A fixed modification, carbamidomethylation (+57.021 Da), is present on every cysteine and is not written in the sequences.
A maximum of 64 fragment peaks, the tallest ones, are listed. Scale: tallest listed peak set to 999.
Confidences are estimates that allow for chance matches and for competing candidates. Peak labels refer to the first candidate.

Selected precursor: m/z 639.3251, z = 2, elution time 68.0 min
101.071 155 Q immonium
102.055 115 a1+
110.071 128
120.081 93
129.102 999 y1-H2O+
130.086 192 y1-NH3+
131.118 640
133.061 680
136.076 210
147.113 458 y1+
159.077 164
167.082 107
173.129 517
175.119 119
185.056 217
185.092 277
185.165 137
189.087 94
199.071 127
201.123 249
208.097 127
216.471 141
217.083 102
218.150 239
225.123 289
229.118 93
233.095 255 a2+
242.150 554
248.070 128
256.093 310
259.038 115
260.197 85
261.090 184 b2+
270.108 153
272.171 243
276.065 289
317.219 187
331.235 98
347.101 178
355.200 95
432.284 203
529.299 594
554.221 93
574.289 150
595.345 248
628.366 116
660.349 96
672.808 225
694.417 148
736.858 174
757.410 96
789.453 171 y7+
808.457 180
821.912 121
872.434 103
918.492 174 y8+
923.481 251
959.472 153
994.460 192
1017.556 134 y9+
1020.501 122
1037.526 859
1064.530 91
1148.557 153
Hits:
#1 EMVETQINSVK	0.85
Formula: C53H92N14O20S
Calculated mass: 1276.6333 Da
Precursor mass error: +1.8 ppm
Share of listed intensity explained: 20%
Cleavages seen: 4 of 10
Precursor neutral mass: 1276.636 Da

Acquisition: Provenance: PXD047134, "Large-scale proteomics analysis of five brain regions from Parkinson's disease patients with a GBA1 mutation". Source organism: Homo sapiens. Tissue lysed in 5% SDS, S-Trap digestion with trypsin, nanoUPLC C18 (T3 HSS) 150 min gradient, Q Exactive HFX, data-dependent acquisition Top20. Sample conditions: material: brain tissue; clinical group: idiopathic Parkinson's disease. For digestion, trypsin was used. Peptide fragmentation: HCD.